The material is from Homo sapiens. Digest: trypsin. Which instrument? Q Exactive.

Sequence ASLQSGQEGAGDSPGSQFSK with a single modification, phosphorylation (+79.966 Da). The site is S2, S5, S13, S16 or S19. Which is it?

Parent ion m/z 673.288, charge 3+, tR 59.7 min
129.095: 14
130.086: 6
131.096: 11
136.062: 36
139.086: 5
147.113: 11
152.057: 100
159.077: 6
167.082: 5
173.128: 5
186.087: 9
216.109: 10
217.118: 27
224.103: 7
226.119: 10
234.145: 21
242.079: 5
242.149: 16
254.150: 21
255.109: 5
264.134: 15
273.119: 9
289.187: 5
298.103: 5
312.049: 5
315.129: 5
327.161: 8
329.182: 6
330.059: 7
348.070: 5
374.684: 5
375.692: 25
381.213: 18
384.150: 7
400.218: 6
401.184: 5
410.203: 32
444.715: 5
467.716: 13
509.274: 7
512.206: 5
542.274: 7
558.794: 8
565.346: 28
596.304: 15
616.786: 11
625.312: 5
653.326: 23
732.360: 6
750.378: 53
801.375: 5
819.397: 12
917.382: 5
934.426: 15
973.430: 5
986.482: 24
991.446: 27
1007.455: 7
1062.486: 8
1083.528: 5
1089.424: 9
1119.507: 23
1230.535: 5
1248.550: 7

Ion(s) y7++ at 375.692, y6 at 653.326 and y7 at 750.378: match for S13, no match for S16. On the basis of y7++ at 375.692, y6 at 653.326 and y7 at 750.378, the site that fits is S13, not S19. Supporting ion data: b8 at 801.375, y8 at 917.382 and y10 at 1089.424. Fit: S13, not S5. S13 is the modified position, so the peptide reads ASLQSGQEGAGDS[+79.9663]PGSQFSK.

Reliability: 0.99
Matched peaks: y7 = 750.378, y8-H3PO4++ = 410.203, y2-NH3 = 217.118, y10-H3PO4 = 991.446, y7++ = 375.692, y12-H3PO4 = 1119.507, y6 = 653.326, b3-H2O = 254.150, y2 = 234.145, y3 = 381.213, internal-LQ = 242.149, y5 = 596.304, y9-H3PO4 = 934.426, y9-H3PO4++ = 467.716, y8-H3PO4 = 819.397, y1 = 147.113, internal-GQ = 186.087, y10 = 1089.424, internal-QSG = 273.119, y11-H3PO4 = 1062.486, y13-H3PO4 = 1248.550, y4 = 509.274, b2 = 159.077, y7-H2O = 732.360, b4 = 400.218, internal-SLQ = 329.182, y1-NH3 = 130.086, internal-QSG-H2O = 255.109, internal-GQE = 315.129, b8 = 801.375, y8 = 917.382